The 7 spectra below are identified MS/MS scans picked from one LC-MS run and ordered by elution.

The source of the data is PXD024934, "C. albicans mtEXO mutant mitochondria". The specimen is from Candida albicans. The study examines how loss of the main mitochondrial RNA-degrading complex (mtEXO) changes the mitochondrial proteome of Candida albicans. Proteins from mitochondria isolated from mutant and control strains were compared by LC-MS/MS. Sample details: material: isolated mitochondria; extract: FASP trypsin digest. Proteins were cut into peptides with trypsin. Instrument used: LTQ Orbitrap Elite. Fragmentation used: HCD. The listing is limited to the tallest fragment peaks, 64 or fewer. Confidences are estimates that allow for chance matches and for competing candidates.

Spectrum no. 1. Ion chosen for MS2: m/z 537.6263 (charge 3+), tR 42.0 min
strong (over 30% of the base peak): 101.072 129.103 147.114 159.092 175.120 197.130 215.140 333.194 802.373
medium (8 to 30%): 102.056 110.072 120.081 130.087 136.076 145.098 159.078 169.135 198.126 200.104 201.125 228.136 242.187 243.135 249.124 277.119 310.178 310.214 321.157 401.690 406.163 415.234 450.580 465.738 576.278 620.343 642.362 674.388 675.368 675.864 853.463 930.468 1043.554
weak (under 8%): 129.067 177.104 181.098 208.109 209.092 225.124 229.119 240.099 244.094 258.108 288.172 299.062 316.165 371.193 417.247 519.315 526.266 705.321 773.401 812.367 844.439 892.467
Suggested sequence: LEQPVLKPESANER picked at isotope +1 (prob. 0.99)
Annotated peaks: y1 = 175.120; y5 = 576.278; y6 = 705.321; y7 = 802.373; y7^2 = 401.690; y8 = 930.468; y8^2 = 465.738; y9 = 1043.554; y11^2 = 620.343; b2 = 243.135; b3 = 371.193; y12-H2O^2 = 675.368; y12-NH3^2 = 675.864; b2-H2O = 225.124; a2 = 215.140; int(PVL) = 310.214; Q immonium = 101.072; E immonium = 102.056

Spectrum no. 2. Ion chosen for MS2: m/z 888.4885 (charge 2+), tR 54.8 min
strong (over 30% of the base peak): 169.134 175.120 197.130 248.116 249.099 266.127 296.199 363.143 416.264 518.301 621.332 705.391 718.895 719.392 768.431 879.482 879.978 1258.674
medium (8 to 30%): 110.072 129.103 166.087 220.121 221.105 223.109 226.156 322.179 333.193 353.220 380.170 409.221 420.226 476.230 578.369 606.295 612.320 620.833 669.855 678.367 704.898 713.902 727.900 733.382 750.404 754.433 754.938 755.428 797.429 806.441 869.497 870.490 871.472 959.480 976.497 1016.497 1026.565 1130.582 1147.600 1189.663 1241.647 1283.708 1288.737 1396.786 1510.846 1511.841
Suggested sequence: QHNLTRPEGPKPVVGF (prob. 0.99)
Specificity: one end was not made by the enzyme
Annotated peaks: y1 = 166.087; y2 = 223.109; y3 = 322.179; y5 = 518.301; y10 = 1026.565; y12 = 1283.708; y14 = 1510.846; b2 = 266.127; b3 = 380.170; b6 = 750.404; b8 = 976.497; b10 = 1130.582; b11 = 1258.674; b12^2 = 678.367; b13^2 = 727.900; b2-H2O = 248.116; b2-NH3 = 249.099; b3-NH3 = 363.143; b4-NH3 = 476.230; b6-NH3 = 733.382; b8-NH3 = 959.480; b9-NH3 = 1016.497; b11-NH3 = 1241.647; b11-H2O^2 = 620.833; b11-NH3^2 = 621.332; b12-NH3^2 = 669.855; b13-H2O^2 = 718.895; b13-NH3^2 = 719.392; b14-H2O^2 = 768.431; b15-NH3^2 = 797.429; prec-H2O^2 = 879.482; prec-NH3^2 = 879.978; int(PV-CO) = 169.134; int(PV) = 197.130; int(PK) = 226.156; int(PVV) = 296.199; int(PVVG) = 353.220; int(PKPVVG) = 578.369; H immonium = 110.072; y14 isotope = 1511.841

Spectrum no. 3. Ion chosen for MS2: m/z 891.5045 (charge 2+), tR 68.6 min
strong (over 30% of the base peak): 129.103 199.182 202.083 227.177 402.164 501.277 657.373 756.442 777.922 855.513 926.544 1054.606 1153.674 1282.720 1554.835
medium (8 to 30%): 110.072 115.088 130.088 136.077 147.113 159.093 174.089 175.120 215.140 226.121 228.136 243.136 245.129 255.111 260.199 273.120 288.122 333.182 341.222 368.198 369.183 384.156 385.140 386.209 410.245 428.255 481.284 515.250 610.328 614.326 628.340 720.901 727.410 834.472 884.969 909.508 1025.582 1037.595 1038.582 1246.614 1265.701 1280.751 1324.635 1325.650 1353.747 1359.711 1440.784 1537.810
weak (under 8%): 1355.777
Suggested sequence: LINSAEVQAVVRPAGEK picked at isotope +1 (prob. 0.99)
Annotated peaks: y1 = 147.113; y3 = 333.182; y5 = 501.277; y6 = 657.373; y7 = 756.442; y8 = 855.513; y9 = 926.544; y10 = 1054.606; y11 = 1153.674; y12 = 1282.720; y13 = 1353.747; y14 = 1440.784; y14^2 = 720.901; y15 = 1554.835; y15^2 = 777.922; y16^2 = 834.472; b2 = 227.177; b3 = 341.222; b4 = 428.255; b6 = 628.340; b7 = 727.410; b10 = 1025.582; b12 = 1280.751; y1-H2O = 129.103; y1-NH3 = 130.088; y4-H2O = 386.209; y9-NH3 = 909.508; y10-NH3 = 1037.595; y12-NH3 = 1265.701; y15-NH3 = 1537.810; b4-H2O = 410.245; b5-H2O = 481.284; b6-H2O = 610.328; a2 = 199.182; int(NS-CO) = 174.089; int(NS) = 202.083; int(PAG) = 226.121; int(IN) = 228.136; int(NSA-H2O) = 255.111; int(NSA) = 273.120; int(SAE) = 288.122; int(NSAE) = 402.164

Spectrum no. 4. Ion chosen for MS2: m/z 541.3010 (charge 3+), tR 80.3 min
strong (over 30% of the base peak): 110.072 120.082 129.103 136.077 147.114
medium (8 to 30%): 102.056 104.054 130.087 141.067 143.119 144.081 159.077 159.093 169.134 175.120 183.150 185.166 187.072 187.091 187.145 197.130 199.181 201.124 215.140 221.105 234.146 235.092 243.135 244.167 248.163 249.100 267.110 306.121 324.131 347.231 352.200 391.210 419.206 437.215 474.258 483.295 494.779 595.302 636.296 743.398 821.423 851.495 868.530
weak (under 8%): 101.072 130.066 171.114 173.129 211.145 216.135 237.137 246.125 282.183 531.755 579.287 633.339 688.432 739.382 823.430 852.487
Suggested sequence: EHGIPVHYLEVLSK picked at isotope +1 (prob. 0.99)
Annotated peaks: y1 = 147.114; y2 = 234.146; y3 = 347.231; y6 = 688.432; y7 = 851.495; y8^2 = 494.779; b2 = 267.110; b3 = 324.131; b4 = 437.215; b6 = 633.339; y1-H2O = 129.103; y1-NH3 = 130.087; y2-H2O = 216.135; y4-NH3^2 = 215.140; b2-H2O = 249.100; b3-H2O = 306.121; b4-H2O = 419.206; a1 = 102.056; int(GI-CO) = 143.119; int(PV-CO) = 169.134; int(GI) = 171.114; int(LS-CO) = 173.129; int(IP-CO) = 183.150; int(PV) = 197.130; int(LS) = 201.124; int(IP) = 211.145; int(VH) = 237.137; int(LE) = 243.135; int(PVHYLE) = 739.382; H immonium = 110.072; Y immonium = 136.077

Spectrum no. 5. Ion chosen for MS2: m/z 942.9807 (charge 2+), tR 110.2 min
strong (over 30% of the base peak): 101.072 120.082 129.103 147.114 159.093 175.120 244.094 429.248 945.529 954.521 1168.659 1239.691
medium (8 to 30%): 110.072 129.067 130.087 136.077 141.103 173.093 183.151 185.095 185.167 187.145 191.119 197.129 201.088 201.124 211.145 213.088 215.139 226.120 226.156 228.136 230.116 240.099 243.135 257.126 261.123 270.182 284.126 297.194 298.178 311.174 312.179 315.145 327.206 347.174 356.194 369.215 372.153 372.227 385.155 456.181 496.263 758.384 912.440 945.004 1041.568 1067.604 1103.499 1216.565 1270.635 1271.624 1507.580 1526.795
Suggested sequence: AGDQC[Carbamidomethyl]LATLPGEIFVHR picked at isotope +1 (prob. 0.99)
Annotated peaks: y1 = 175.120; y2 = 312.179; y8 = 954.521; y9 = 1067.604; y10 = 1168.659; y11 = 1239.691; b2 = 129.067; b3 = 244.094; b4 = 372.153; a2 = 101.072; int(PGE) = 284.126; int(TLPG) = 369.215; H immonium = 110.072; F immonium = 120.082

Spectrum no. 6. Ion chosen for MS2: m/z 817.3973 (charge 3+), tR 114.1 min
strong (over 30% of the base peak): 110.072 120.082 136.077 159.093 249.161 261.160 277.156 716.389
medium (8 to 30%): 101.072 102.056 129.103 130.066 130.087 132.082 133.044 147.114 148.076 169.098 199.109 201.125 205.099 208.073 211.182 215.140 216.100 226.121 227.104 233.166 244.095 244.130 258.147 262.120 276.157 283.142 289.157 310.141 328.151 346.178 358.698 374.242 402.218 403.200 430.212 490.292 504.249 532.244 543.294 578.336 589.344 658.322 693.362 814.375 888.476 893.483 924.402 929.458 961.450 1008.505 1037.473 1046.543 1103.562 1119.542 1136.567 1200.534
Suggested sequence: YLVNGAHDSNELQDSLDGFINK picked at isotope +1 (prob. 0.99)
Annotated peaks: y1 = 147.114; y2 = 261.160; y3 = 374.242; y5 = 578.336; y6 = 693.362; y8 = 893.483; y9 = 1008.505; y10 = 1136.567; b2 = 277.156; b11 = 1200.534; y1-H2O = 129.103; y1-NH3 = 130.087; y2-NH3 = 244.130; y10-NH3 = 1119.542; a2 = 249.161; int(SL) = 201.125; int(GF) = 205.099; int(NE-CO) = 216.100; int(NE) = 244.095; Q immonium = 101.072; E immonium = 102.056; H immonium = 110.072; F immonium = 120.082; Y immonium = 136.077

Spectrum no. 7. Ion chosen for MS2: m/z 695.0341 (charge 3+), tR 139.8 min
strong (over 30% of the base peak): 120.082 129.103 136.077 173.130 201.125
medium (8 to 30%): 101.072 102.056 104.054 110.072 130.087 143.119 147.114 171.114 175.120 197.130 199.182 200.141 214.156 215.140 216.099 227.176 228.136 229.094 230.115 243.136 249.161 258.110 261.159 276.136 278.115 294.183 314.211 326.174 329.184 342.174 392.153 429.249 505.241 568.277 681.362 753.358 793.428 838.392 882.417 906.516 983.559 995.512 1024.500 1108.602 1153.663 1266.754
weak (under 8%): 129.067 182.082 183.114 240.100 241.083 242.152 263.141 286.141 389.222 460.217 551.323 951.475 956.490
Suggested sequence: QEISQLFQIIESDKEFK picked at isotope +1 (prob. 0.90)
Annotated peaks: y1 = 147.114; y2 = 294.183; y4 = 551.323; y8 = 995.512; y9 = 1108.602; b2 = 258.110; y1-H2O = 129.103; y1-NH3 = 130.087; b2-H2O = 240.100; b2-NH3 = 241.083; b5-H2O = 568.277; b6-H2O = 681.362; b8-H2O = 956.490; a1 = 101.072; a2 = 230.115; int(ISQ) = 329.184; int(QLF) = 389.222; E immonium = 102.056; F immonium = 120.082